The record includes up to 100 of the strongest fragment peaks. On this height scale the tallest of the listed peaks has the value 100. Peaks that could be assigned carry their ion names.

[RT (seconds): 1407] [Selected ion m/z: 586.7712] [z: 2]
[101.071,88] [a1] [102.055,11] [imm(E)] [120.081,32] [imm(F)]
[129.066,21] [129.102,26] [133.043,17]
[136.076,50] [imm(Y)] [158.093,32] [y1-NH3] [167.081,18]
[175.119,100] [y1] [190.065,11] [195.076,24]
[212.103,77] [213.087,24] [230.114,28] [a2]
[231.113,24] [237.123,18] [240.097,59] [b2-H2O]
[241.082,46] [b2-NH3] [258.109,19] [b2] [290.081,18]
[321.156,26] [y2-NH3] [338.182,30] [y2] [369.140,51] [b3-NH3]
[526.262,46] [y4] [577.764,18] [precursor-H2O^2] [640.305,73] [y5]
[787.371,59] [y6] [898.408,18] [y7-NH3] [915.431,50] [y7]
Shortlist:
1) QEQFNSTYR | 99%
Error: +1.7 ppm
Cleavages seen: 6 of 8
Source protein: Immunoglobulin heavy constant mu (IGHM, A0A5F5PLA4)
Taxon: Equus caballus
Precursor neutral mass: 1171.528 Da

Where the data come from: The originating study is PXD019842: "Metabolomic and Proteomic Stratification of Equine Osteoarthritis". The sample is from Equus caballus. Conditions of this sample: material: synovial fluid; extract: native (no depletion). The enzyme used for digestion was trypsin. Measured on Q Exactive.